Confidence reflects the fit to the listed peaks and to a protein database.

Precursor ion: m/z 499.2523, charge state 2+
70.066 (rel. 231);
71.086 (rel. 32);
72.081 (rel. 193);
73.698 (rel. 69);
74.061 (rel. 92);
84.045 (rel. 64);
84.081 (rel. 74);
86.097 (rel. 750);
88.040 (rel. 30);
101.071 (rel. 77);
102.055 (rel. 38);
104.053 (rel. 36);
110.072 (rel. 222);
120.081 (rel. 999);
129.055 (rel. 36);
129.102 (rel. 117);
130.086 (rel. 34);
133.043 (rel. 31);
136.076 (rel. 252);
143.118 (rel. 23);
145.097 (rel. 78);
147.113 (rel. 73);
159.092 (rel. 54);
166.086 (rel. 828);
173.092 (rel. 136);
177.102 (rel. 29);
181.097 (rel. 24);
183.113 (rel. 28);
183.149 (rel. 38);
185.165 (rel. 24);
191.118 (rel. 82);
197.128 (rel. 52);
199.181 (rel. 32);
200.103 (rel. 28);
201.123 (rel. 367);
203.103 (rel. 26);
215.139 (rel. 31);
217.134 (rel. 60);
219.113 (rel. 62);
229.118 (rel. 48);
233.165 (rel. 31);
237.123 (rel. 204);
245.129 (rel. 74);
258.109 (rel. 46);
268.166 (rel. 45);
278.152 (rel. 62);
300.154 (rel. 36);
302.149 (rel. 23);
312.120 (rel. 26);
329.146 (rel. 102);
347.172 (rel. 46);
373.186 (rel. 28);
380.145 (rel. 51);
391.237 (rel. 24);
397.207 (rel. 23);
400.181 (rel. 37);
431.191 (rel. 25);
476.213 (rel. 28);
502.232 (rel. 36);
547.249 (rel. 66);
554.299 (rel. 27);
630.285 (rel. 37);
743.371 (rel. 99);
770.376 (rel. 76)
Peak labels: {"74.061": "imm. T", "84.045": "imm. E-H2O", "86.097": "imm. L/I", "101.071": "imm. Q", "102.055": "imm. E", "120.081": "imm. F", "145.097": "int. TA-CO", "166.086": "y1", "173.092": "int. TA", "191.118": "a2", "197.128": "int. LT-H2O", "200.103": "int. AQ", "215.139": "int. LT", "219.113": "b2", "237.123": "y2", "258.109": "int. QE", "329.146": "int. AQE", "347.172": "b3", "400.181": "int. AQEA", "476.213": "b4", "547.249": "b5", "743.371": "b7-H2O"}
Potential peptides: {"FAQEALTAF": "99%"}
Modifications: none; Elemental formula: C47H68N10O14; Cleavages seen: 6 of 8; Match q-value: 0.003; Protein match: Phosphatase PP2A regulatory subunit A/Splicing factor 3B subunit 1-like HEAT repeat domain-containing protein (NEMVEDRAFT_v1g237453, A7SRI7); Residues: 578-586; Measured neutral mass: 996.490 Da; Termini: one end was not made by the enzyme; Stretches of unproven order: F1-A2, L6-T7

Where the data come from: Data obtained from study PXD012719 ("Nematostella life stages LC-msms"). Sample from Nematostella vectensis. Proteins were cut into peptides with trypsin. Instrument of acquisition: Q Exactive. Peaks come from MaxQuant's processed lists, in which most multiply charged fragments are given as 1+.